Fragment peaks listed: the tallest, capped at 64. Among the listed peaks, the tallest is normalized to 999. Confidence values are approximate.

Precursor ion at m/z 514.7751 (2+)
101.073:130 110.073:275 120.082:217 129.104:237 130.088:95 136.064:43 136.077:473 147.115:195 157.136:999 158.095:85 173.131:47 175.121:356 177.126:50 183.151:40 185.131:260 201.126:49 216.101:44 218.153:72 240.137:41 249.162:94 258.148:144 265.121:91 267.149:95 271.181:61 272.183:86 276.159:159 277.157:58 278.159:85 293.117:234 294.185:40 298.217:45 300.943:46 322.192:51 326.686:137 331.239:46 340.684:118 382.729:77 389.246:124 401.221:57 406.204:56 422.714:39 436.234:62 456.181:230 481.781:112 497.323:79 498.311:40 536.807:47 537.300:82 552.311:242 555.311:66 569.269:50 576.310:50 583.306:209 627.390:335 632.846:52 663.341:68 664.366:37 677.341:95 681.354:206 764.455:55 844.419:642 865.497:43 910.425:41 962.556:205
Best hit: ALYEYIEK
Confidence in the match: very strong
Mods: none | Chemical formula: C49H73N9O15 | Calculated mass: 1027.5226 Da | Precursor mass error: +12.7 ppm | Intensity explained: 54% | Cleavages seen: 6 of 7 | Order taken from the database: A1-L2
Peak identities: y1-H2O 129.104; y1-NH3 130.088; Y immonium 136.077; y1 147.115; a2 157.136; b2 185.131; internal LY-CO 249.162; y2-H2O 258.148; internal YE-CO 265.121; y2 276.159; internal LY 277.157; internal YE 293.117; y3 389.246; internal LYE 406.204; y6^2+ 422.714; internal YEY 456.181; y4 552.311; internal LYEY 569.269; y5-H2O 663.341; y5 681.354; y6 844.419

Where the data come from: Recorded for this sample: material: bacterial cells; medium: meat simulation medium; time: exponential growth phase. The protein sample was treated with trypsin for digestion. The fragmentation method was HCD, and the measurements were made on Q Exactive HF-X.